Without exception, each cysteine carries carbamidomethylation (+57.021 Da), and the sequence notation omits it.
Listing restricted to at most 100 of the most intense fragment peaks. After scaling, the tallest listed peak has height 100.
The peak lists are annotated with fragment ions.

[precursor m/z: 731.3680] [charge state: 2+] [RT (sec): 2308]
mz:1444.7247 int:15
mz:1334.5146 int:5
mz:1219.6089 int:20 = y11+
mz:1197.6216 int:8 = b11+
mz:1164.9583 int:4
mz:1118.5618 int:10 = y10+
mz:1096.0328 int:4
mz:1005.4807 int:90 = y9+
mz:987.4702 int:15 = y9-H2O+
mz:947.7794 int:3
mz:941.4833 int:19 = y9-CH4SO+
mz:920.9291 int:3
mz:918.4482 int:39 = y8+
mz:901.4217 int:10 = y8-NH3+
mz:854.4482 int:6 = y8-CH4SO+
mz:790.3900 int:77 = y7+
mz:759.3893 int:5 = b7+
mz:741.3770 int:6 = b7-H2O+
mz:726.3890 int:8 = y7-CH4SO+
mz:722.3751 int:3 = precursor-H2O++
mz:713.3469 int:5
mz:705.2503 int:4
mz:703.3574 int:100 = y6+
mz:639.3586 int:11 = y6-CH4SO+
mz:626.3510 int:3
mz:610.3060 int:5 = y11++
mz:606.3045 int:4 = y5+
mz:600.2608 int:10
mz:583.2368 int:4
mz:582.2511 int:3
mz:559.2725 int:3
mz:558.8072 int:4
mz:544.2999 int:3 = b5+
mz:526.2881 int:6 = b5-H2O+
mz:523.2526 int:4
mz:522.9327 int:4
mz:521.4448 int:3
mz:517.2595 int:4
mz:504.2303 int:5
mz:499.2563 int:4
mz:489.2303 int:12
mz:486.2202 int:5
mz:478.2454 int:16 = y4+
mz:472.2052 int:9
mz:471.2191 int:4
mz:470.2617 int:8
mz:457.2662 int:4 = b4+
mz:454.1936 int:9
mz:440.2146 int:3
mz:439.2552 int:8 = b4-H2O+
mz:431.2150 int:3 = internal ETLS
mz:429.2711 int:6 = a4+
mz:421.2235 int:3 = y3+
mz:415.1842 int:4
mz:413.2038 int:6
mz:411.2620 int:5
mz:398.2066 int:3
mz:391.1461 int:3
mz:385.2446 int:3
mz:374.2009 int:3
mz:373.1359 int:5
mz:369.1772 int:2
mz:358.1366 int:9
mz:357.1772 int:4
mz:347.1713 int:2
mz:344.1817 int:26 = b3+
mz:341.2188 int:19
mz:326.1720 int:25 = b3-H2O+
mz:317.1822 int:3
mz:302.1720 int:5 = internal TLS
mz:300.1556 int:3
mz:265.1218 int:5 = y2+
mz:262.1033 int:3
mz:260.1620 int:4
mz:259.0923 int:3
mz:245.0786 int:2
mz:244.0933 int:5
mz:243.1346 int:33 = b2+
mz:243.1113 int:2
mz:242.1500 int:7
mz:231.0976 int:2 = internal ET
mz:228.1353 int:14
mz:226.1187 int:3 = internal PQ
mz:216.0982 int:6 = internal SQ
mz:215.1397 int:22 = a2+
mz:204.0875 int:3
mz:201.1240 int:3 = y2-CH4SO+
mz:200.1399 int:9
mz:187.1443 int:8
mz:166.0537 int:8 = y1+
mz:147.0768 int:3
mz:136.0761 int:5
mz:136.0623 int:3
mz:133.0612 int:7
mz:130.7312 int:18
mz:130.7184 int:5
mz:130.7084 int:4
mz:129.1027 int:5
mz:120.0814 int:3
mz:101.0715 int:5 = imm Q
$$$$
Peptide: LETLSQSPQGRVM[Oxidation], 0.90
Modified residues: oxidation on M13 | Precursor mass error: -5.4 ppm | Explained intensity: 65% | Bonds covered: 11 of 12 | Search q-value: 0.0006 | Species: Homo sapiens | Neutral mass: 1460.721 Da

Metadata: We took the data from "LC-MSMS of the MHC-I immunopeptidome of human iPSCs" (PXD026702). In terms of species, the sample is from Homo sapiens. The sample: strain: Fibro-iPSC; material: cells; treatment: untreated; extract: MHC class I immunoprecipitation (W6/32). No protease step here; the peptides were measured undigested. Which instrument? Q Exactive HF.